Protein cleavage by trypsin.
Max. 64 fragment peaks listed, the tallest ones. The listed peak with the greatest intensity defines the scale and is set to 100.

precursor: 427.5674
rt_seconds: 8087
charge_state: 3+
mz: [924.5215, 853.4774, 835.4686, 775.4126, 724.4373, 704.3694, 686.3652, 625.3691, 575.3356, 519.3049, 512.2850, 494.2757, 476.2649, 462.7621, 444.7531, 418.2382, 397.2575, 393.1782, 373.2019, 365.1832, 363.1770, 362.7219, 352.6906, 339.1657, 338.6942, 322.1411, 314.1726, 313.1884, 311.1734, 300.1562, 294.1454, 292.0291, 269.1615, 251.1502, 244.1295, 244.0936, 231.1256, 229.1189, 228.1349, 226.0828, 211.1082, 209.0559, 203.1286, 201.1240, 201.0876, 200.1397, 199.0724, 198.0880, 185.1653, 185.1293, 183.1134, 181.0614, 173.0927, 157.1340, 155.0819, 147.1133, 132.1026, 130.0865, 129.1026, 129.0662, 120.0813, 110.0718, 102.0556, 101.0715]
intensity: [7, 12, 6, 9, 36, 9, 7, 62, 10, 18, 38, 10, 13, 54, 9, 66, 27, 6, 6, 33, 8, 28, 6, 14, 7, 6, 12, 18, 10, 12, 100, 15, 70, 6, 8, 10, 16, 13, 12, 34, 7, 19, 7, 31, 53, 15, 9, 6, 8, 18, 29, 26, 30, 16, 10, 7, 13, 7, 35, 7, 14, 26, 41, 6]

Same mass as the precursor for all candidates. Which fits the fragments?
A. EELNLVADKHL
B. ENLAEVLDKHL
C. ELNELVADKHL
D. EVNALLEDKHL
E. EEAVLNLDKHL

Best fit: B
Matched fragment ions of the b and y series: 4 for A, 13 for B, 6 for C, 5 for D and 6 for E.

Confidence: 0.99
Peak labels: y(2) 269.1615, y(7)-18^2 418.2382, y(5) 625.3691, y(8)^2 462.7621, AE internal 201.0876, a(1) 102.0556, y(4) 512.2850, y(6) 724.4373, b(2)-18 226.0828, EV-28 internal 201.1240, AE-28 internal 173.0927, y(6)^2 362.7219, y(3) 397.2575, imm. H 110.0718, y(9)^2 519.3049, y(5)^2 313.1884, LA internal 185.1293, LA-28 internal 157.1340, NL-28 internal 200.1397, b(3)-18 339.1657, y(1) 132.1026, EV internal 229.1189, y(7) 853.4774, NL internal 228.1349, LAE internal 314.1726, AEV internal 300.1562, b(2) 244.0936, y(4)-18 494.2757, DK internal 244.1295, y(8) 924.5215, EV-18 internal 211.1082, y(2)-18 251.1502, y(7)-18 835.4686